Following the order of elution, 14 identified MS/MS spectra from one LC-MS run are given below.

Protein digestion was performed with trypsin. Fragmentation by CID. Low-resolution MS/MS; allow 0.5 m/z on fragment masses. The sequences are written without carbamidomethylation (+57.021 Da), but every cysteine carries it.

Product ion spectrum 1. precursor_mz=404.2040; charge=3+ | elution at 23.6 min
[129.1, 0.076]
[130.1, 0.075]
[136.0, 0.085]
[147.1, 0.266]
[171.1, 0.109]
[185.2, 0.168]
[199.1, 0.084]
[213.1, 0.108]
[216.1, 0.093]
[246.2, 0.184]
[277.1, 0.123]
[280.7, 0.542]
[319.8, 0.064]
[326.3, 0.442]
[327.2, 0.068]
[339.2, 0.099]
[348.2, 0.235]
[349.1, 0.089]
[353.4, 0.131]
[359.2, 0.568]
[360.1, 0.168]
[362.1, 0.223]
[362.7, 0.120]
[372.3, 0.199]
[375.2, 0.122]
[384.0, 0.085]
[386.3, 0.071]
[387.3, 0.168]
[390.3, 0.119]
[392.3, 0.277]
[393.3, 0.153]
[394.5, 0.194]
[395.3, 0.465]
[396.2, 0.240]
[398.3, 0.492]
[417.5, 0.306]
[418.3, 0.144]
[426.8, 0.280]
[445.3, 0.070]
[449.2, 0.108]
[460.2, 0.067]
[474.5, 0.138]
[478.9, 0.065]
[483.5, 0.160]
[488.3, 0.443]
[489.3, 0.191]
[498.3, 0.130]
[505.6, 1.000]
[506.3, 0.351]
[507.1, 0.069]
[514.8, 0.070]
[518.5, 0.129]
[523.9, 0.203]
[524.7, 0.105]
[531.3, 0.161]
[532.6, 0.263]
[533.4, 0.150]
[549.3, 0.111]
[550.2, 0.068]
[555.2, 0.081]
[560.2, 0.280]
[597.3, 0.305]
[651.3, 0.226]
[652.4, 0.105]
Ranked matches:
* SKGDGDYELVK - 99%
Marked peaks:
mz,ion
147.1,y1
246.2,y2
359.2,y3
488.3,y4
651.3,y5
326.3,y5^2
498.3,y9^2
216.1,b2
445.3,b5
560.2,b6
280.7,b6^2
362.1,b7^2
426.8,b8^2
483.5,b9^2
129.1,y1-H2O
199.1,b2-NH3
398.3,parent-H2O^3
136.0,Imm-Y
360.1,y3 isotope
489.3,y4 isotope
652.4,y5 isotope

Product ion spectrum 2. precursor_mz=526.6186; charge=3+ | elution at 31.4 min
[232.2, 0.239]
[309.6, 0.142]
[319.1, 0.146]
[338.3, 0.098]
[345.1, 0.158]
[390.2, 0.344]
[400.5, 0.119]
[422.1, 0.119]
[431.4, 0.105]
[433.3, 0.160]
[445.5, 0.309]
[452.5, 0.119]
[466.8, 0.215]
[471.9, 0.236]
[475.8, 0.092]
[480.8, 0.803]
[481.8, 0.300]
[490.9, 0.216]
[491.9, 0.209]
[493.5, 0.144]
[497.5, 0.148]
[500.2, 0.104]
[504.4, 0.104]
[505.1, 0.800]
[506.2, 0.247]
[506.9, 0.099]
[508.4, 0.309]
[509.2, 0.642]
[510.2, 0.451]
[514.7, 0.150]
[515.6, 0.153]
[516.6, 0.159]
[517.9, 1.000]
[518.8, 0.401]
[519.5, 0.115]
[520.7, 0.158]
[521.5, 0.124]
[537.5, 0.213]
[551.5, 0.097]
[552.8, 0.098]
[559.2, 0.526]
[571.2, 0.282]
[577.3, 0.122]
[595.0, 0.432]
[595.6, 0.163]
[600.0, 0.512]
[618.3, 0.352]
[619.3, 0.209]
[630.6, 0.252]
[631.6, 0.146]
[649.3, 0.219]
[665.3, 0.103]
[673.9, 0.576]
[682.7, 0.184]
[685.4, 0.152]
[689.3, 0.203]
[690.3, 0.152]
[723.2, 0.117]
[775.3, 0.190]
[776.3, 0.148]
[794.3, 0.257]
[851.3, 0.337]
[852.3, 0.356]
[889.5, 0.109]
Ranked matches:
* AVAHQPVSVAIDASGR - 99%
Marked peaks:
mz,ion
232.2,y2
319.1,y3
390.2,y4
505.1,y5
618.3,y6
689.3,y7
889.5,b9
445.5,b9^2
480.8,b10^2
537.5,b11^2
595.0,b12^2
630.6,b13^2
673.9,b14^2
685.4,b7-H2O
506.2,y5 isotope

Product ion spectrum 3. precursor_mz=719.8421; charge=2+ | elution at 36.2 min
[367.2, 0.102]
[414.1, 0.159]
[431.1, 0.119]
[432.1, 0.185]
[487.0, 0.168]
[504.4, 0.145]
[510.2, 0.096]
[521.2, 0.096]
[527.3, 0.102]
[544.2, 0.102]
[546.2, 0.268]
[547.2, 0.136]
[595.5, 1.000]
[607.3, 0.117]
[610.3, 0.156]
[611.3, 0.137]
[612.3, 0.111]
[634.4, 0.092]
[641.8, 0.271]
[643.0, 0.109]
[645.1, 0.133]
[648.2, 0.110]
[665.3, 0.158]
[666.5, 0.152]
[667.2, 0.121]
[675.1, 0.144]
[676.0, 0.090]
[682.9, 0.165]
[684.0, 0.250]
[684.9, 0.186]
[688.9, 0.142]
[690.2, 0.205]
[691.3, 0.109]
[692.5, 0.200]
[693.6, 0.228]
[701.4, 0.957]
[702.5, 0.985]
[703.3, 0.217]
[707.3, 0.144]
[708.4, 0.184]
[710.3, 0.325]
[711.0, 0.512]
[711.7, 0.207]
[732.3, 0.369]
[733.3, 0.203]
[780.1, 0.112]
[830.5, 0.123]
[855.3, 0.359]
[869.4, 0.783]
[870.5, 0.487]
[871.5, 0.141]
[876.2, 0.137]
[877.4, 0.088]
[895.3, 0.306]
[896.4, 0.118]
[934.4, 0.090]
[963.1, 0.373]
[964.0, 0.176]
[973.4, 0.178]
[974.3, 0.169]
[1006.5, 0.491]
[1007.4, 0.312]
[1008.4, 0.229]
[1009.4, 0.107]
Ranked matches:
* GNMQLYSVDQQR - 99%
Marked peaks:
mz,ion
546.2,y4
645.1,y5
732.3,y6
895.3,y7
634.4,y10^2
431.1,b4
544.2,b5
707.3,b6
690.2,b6-NH3
414.1,b4-NH3 or y3-NH3
711.0,parent-H2O^2
691.3,b6-NH3 isotope
733.3,y6 isotope
896.4,y7 isotope

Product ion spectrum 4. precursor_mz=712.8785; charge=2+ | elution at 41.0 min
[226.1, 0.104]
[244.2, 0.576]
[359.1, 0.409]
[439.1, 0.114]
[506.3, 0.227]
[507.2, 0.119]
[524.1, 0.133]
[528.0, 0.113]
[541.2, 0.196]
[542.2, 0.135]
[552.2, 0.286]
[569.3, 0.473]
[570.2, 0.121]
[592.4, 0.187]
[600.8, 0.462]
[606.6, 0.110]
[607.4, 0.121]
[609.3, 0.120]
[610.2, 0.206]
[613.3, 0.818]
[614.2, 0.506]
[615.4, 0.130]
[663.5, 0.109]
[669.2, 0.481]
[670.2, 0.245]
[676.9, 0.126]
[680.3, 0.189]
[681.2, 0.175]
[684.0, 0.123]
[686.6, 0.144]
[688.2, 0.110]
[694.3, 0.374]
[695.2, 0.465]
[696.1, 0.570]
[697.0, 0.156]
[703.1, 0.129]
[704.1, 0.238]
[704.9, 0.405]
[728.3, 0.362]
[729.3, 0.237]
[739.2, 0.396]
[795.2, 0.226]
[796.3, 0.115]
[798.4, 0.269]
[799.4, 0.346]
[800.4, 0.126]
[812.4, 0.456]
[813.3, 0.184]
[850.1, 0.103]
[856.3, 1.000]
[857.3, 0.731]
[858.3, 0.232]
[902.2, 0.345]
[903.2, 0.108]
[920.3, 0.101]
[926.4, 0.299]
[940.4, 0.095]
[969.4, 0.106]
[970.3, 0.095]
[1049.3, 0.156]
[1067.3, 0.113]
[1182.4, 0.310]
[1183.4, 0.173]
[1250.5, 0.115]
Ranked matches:
* VLENLGADPNNIR - 99%
Marked peaks:
mz,ion
613.3,y5
728.3,y6
799.4,y7
856.3,y8
969.4,y9
663.5,y12^2
569.3,b5
812.4,b8
1250.5,b12
439.1,b4-NH3
552.2,b5-NH3
609.3,b6-NH3
680.3,b7-NH3
541.2,a5
704.1,parent-H2O^2
570.2,b5 isotope
800.4,y7 isotope
813.3,b8 isotope

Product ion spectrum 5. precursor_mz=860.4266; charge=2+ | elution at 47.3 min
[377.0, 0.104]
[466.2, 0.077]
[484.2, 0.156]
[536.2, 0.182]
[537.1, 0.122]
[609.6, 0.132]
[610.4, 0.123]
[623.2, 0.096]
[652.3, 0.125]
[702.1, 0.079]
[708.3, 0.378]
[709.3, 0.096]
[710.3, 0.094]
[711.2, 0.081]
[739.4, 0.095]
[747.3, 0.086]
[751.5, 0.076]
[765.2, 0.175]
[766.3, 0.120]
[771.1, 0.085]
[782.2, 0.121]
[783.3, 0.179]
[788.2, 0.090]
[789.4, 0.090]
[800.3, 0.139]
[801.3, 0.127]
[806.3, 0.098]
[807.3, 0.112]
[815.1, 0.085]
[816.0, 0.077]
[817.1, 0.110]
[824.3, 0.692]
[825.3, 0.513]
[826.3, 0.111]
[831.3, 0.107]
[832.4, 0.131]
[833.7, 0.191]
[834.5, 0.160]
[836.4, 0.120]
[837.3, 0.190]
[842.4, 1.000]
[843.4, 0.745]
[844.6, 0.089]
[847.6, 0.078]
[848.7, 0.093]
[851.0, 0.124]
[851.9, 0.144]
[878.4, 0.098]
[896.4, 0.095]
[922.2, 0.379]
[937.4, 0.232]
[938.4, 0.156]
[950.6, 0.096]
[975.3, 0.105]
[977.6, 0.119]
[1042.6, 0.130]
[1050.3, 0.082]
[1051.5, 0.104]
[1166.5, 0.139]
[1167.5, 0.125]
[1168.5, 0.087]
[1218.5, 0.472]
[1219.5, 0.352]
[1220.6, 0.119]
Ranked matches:
* ELDGSPALINSSPYEK - 99%
Marked peaks:
mz,ion
536.2,y4
623.2,y5
710.3,y6
824.3,y7
937.4,y8
1050.3,y9
1218.5,y11
739.4,y14^2
783.3,b8
896.4,b9
806.3,y7-H2O
807.3,y7-NH3
484.2,b5-H2O
652.3,b7-H2O
765.2,b8-H2O
878.4,b9-H2O
1166.5,b12-H2O
938.4,y8 isotope
1219.5,y11 isotope

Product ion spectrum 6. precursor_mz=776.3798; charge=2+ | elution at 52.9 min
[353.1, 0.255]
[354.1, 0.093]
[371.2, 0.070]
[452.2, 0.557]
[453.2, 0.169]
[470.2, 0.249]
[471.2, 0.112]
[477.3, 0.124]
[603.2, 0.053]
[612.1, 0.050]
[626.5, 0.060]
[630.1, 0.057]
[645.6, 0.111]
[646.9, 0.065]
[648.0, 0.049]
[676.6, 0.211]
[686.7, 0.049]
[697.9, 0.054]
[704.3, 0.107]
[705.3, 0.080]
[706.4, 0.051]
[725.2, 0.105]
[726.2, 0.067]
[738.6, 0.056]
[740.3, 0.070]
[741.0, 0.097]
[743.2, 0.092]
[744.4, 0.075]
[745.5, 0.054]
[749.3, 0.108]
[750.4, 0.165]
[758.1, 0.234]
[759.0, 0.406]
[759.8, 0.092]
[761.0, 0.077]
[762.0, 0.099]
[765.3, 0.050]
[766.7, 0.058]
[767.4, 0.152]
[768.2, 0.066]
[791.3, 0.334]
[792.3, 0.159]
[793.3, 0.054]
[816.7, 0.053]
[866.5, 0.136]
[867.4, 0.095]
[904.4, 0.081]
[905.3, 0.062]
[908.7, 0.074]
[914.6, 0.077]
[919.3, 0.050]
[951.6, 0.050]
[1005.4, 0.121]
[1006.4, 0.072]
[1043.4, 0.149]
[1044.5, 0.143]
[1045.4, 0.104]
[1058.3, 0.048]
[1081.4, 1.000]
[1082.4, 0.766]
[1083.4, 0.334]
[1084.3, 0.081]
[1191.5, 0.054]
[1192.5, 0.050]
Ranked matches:
* EACWTISNITAGTK - 99%
Marked peaks:
mz,ion
477.3,y5
704.3,y7
791.3,y8
904.4,y9
1005.4,y10
1191.5,y11
676.6,y12^2
630.1,b5-H2O
743.2,b6-H2O
1058.3,b9-NH3
767.4,parent-H2O^2
792.3,y8 isotope
1006.4,y10 isotope
1192.5,y11 isotope

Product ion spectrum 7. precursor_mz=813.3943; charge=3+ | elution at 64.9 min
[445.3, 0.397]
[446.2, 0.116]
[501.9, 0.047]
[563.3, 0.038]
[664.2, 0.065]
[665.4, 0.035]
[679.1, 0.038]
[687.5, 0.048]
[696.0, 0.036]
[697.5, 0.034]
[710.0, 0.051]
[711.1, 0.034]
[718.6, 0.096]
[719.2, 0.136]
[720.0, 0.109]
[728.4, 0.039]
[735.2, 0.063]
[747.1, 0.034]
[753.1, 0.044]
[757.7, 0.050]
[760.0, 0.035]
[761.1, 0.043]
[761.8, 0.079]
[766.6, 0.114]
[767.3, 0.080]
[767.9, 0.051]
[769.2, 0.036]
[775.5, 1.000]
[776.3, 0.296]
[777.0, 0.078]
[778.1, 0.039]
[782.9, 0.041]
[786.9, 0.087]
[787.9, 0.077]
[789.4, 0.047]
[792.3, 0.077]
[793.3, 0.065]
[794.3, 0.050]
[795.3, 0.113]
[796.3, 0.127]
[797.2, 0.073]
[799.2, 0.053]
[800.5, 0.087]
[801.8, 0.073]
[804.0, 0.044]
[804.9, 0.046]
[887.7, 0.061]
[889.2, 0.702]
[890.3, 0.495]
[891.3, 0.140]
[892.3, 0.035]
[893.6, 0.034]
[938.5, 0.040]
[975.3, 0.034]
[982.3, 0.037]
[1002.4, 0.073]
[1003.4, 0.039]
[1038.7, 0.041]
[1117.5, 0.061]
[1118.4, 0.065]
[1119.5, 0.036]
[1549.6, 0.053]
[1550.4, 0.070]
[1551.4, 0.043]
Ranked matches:
* DKFPEANDFGSEVIPGATSIGMR - 90%
Marked peaks:
mz,ion
563.3,y5
664.2,y6
735.2,y7
792.3,y8
889.2,y9
445.3,y9^2
1002.4,y10
719.2,b13^2
1549.6,b14
775.5,b14^2
887.7,b17^2
938.5,b18^2
1038.7,b20^2
766.6,b14-H2O^2 or b14-NH3^2
890.3,y9 isotope
1003.4,y10 isotope

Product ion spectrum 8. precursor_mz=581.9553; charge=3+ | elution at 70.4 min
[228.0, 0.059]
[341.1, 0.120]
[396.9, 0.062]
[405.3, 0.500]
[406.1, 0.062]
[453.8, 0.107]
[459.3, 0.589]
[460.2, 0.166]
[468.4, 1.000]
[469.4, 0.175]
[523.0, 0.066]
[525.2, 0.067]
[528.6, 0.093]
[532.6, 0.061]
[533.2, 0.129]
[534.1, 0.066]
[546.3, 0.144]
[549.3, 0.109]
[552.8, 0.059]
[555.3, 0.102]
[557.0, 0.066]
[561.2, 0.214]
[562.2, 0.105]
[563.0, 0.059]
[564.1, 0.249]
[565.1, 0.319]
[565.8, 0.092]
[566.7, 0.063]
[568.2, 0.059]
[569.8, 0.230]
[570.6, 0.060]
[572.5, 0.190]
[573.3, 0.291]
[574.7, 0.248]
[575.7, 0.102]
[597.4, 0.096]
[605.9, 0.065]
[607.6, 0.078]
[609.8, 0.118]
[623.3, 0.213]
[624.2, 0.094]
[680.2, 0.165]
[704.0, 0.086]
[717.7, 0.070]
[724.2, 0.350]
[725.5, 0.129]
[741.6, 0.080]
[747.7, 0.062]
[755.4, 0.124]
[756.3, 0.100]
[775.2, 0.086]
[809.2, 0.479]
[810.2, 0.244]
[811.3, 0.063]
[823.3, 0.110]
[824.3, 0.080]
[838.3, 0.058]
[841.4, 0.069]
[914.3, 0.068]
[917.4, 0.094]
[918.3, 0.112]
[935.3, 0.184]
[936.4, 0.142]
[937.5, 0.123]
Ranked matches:
* RGFDFWPGTFGELSK - 90%
Marked peaks:
mz,ion
533.2,y5
680.2,y6
838.3,y8
935.3,y9
468.4,y9^2
561.2,y10^2
623.3,b5
809.2,b6
405.3,b6^2
453.8,b7^2
532.6,b9^2
597.4,b10-H2O^2
624.2,b5 isotope
810.2,b6 isotope

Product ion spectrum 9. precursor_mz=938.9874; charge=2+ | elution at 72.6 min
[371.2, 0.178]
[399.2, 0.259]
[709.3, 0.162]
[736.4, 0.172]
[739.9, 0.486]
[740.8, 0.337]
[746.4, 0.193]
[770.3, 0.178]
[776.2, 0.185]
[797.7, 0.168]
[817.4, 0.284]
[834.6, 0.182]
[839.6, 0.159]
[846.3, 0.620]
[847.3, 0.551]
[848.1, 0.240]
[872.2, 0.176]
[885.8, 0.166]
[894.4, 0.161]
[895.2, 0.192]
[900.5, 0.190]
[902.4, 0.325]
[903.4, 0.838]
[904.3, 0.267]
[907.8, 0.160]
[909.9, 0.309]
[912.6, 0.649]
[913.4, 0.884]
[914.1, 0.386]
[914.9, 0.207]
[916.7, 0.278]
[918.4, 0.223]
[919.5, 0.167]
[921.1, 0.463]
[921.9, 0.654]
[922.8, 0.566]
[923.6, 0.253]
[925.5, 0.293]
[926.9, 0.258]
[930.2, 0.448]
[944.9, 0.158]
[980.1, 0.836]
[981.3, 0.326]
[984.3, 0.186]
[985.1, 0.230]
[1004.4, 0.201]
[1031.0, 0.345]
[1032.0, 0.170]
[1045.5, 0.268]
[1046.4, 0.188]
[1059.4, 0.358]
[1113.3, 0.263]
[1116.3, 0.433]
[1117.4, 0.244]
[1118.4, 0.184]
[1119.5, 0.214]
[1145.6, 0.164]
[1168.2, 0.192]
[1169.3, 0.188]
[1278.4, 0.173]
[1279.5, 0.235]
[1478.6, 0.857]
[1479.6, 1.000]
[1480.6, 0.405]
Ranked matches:
* LGSAVFSVADLADDAAQVK - 85%
Marked peaks:
mz,ion
746.4,y7
817.4,y8
1045.5,y10
1116.3,y11
1113.3,b12-H2O
1046.4,y10 isotope
1117.4,y11 isotope

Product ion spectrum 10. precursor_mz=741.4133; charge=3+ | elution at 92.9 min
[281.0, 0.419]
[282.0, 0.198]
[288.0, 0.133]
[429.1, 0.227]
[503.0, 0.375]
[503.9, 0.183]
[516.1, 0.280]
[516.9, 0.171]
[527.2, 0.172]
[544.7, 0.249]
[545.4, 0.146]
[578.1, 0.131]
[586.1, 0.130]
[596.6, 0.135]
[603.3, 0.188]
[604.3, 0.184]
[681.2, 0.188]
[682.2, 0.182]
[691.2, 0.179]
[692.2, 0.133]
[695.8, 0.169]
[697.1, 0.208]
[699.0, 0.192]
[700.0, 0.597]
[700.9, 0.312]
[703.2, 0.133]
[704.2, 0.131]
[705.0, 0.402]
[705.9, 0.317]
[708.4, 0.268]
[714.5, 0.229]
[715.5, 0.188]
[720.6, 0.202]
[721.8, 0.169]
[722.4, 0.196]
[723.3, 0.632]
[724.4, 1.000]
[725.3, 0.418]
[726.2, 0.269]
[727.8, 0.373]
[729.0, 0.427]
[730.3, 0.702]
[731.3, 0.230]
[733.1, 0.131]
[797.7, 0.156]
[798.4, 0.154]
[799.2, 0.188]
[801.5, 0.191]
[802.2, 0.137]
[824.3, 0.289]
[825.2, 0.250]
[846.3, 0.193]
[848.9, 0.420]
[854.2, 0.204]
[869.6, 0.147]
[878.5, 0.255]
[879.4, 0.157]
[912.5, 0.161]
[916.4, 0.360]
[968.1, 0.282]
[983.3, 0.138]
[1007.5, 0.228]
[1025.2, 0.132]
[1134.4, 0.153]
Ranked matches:
* VAGWITPVPGGVGPMTVAMLLR - 90%
Marked peaks:
mz,ion
288.0,y2
603.3,y5
700.0,y14^2
798.4,y16^2
848.9,y17^2
527.2,b5
824.3,b8
1134.4,b12
596.6,b13^2
846.3,b18^2
968.1,b20^2

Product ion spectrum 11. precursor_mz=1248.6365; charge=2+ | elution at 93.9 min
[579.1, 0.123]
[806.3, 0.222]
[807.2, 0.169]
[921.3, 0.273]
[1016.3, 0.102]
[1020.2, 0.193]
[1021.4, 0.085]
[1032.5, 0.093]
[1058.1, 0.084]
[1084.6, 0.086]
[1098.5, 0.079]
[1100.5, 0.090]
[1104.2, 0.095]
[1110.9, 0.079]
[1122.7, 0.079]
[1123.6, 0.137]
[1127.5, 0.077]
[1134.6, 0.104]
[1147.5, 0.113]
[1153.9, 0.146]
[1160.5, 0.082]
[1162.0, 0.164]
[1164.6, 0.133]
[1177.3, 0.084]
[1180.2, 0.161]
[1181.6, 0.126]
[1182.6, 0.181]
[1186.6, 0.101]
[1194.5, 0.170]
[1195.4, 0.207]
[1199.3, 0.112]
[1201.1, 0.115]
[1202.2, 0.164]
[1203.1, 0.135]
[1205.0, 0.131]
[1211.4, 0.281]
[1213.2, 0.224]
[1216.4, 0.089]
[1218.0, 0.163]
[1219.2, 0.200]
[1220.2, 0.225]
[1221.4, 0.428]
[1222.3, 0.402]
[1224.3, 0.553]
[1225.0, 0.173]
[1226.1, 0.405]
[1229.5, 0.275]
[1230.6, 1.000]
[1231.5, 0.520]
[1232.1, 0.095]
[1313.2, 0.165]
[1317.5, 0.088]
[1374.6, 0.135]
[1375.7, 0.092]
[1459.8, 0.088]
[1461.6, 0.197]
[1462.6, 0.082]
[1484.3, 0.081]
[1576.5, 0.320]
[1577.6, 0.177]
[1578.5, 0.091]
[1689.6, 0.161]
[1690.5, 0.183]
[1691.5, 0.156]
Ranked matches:
* FGEVNFIIDSGSPLVDGAVDGFLK - 90%
Marked peaks:
mz,ion
579.1,y5
806.3,y8
921.3,y9
1230.6,y12
1317.5,y13
1374.6,y14
1461.6,y15
1576.5,y16
1689.6,y17
1032.5,y20^2
807.2,b7
1231.5,y12 isotope
1375.7,y14 isotope
1462.6,y15 isotope
1577.6,y16 isotope

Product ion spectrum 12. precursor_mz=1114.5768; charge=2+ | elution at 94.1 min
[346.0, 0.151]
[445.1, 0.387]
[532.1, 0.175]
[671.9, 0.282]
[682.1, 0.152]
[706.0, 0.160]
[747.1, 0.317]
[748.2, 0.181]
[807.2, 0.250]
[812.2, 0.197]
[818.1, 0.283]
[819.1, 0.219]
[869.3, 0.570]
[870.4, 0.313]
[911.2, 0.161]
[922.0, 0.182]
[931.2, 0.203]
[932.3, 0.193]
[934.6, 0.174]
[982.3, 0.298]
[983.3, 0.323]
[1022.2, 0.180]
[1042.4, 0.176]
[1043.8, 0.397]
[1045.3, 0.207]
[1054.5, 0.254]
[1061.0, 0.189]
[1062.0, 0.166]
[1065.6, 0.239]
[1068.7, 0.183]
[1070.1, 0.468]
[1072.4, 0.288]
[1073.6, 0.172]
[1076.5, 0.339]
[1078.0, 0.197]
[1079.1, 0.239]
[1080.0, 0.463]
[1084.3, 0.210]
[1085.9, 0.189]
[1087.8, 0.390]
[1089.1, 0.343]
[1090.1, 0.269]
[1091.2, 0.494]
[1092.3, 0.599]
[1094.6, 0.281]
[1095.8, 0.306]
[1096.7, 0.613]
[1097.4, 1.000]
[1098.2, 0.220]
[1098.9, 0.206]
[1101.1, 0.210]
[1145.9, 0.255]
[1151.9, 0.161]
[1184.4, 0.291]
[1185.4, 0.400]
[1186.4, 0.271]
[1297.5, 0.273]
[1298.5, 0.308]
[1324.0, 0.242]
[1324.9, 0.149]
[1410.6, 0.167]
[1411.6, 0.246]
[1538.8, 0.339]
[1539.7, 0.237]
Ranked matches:
* (ac)-ATMVSSAGALLAMLGENHTALK - 99%
Marked peaks:
mz,ion
812.2,y7
869.3,y8
982.3,y9
1184.4,y11
1297.5,y12
1410.6,y13
706.0,y13^2
1538.8,y15
346.0,b3
445.1,b4
532.1,b5
747.1,b8
818.1,b9
931.2,b10
671.9,b7-H2O
1097.4,b12-H2O
748.2,b8 isotope
870.4,y8 isotope
1539.7,y15 isotope

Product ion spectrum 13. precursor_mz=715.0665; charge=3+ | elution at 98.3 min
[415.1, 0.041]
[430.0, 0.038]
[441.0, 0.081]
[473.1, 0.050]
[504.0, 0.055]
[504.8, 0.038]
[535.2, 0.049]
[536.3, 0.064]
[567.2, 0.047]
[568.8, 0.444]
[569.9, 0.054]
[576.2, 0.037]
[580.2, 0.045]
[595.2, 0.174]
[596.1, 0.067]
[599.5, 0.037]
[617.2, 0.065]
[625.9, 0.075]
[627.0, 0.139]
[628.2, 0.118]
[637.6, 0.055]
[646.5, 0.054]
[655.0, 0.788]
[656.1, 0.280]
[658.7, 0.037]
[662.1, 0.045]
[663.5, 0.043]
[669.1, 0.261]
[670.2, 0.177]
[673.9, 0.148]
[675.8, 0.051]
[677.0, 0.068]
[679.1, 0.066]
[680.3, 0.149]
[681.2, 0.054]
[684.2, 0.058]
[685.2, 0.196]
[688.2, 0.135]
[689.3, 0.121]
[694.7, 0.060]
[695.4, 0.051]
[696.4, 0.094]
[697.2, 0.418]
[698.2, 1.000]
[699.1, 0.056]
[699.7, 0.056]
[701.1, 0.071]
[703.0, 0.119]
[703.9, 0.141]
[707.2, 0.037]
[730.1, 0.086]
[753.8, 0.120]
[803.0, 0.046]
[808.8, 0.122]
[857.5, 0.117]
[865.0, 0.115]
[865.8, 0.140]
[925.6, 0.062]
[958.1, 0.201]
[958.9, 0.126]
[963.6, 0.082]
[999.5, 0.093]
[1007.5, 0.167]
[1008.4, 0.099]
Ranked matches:
* DLGEIRPILPQLLDEFFK - 98%
Marked peaks:
mz,ion
441.0,y3
685.2,y5
568.8,y9^2
808.8,y13^2
865.0,y14^2
958.1,y16^2
415.1,b4
1007.5,b9
730.1,b13^2
925.6,b16^2
999.5,b17^2
1008.4,b9 isotope

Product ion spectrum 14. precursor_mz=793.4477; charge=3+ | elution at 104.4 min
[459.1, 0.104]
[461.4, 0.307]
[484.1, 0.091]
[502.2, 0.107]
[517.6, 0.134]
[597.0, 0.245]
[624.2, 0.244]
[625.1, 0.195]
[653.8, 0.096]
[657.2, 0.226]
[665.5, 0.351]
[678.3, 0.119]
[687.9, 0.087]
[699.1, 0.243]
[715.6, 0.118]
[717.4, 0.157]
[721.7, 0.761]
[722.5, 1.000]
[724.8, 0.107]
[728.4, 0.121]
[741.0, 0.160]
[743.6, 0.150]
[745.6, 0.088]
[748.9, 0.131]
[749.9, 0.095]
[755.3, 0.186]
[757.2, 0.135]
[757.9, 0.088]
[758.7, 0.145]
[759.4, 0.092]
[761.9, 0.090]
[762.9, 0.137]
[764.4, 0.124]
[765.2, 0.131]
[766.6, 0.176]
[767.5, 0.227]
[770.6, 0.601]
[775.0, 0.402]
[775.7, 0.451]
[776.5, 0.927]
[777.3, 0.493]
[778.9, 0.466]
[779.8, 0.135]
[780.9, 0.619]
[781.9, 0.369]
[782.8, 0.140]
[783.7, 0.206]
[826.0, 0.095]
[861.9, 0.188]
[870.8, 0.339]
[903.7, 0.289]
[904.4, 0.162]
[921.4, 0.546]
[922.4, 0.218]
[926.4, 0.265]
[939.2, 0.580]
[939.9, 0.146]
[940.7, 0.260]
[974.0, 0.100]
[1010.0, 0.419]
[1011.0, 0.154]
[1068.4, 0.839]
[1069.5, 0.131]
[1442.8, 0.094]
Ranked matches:
* DADSIAPAIQGADVLIILTSAVPK - 90%
Marked peaks:
mz,ion
715.6,y7
699.1,y14^2
762.9,y15^2
903.7,y18^2
939.2,y19^2
502.2,b5
775.7,b16^2
939.9,b19^2
1068.4,b22^2
653.8,b14-H2O^2
974.0,b20-H2O^2